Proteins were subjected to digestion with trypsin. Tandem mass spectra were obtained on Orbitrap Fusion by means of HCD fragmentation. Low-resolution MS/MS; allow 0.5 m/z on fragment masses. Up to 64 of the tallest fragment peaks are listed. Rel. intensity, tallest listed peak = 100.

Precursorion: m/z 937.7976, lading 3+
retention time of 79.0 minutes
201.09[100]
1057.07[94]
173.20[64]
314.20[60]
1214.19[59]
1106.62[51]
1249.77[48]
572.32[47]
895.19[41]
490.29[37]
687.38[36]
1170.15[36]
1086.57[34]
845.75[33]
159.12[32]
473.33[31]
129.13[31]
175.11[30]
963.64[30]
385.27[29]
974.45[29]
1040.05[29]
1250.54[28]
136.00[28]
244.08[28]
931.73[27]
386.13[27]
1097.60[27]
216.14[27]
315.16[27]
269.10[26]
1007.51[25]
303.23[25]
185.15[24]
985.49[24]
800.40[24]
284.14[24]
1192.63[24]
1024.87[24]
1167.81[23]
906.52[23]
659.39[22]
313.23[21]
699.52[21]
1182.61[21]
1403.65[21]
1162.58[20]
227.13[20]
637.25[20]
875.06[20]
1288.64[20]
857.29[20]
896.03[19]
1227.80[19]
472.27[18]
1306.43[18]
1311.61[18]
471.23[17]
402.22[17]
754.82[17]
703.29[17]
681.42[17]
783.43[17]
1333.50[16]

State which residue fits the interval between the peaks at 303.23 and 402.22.
Gap of 98.99 observed, consistent with residue mass 99.07 for valine (V).

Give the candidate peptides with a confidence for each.
  SLIASQVWDM[Oxidation]NFDSDTNAIDVAVKR | good, 90%

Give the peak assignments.
175.11 y1+, 303.23 y2+, 402.22 y3+, 473.33 y4+, 572.32 y5+, 687.38 y6+, 800.40 y7+, 985.49 y9+, 1086.57 y10+, 1288.64 y12+, 1403.65 y13+, 906.52 y16++, 1057.07 y18++, 1106.62 y19++, 1214.19 y21++, 1249.77 y22++, 1306.43 y23++, 201.09 b2+, 314.20 b3+, 385.27 b4+, 472.27 b5+, 1170.15 b21++, 783.43 y7-NH3+, 1097.60 y19-H2O++, 681.42 b7-H2O+, 173.20 a2+, 931.73 parent-H2O+++, 159.12 imm W

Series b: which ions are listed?
b2, b3, b4, b5 and b21.